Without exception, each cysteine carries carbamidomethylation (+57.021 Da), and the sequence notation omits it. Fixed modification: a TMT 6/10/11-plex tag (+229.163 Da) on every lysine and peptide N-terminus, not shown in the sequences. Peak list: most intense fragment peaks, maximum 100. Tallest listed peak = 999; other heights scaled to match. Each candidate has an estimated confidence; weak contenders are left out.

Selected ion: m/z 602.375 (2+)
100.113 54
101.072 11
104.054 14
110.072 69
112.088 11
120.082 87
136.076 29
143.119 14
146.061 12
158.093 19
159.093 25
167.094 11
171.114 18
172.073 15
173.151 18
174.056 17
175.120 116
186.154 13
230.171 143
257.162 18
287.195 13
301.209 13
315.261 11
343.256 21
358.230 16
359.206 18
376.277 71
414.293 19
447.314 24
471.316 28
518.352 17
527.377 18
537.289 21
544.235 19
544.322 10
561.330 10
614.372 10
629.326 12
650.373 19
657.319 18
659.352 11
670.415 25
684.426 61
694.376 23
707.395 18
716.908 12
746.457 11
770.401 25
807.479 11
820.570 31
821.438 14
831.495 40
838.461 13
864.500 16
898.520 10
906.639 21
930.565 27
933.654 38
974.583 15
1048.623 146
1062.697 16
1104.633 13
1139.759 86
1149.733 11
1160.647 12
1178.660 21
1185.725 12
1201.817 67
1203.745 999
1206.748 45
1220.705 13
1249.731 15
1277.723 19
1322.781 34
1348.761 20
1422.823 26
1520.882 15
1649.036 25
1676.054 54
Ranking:
- GAIVNFVVR, 0.90
Mods: only the fixed ones
Molecular formula: C53[13C]4H95N14[15N]O13
Calculated mass: 1202.7338 Da
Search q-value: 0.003
Taxon: Cupriavidus necator
Neutral mass: 1202.735 Da
Order taken from the database: V4-N5
Fragment ions: imm(R-NH3) 112.088; imm(F) 120.082; y1-NH3 158.093; y1 175.120; tag ion 230.171; y2-NH3 257.162; b1 287.195; b2 358.230; b3 471.316; b5 684.426; b6 831.495; b7 930.565; precursor 1203.745

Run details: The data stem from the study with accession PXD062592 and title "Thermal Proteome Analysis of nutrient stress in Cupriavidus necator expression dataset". Taxon: Cupriavidus necator H16. Experimental condition: strain: H16; material: cells. Enzyme used for proteolysis: trypsin. Recorded on Q Exactive. Fragment peaks have been charge-reduced to 1+ wherever their charge could be determined.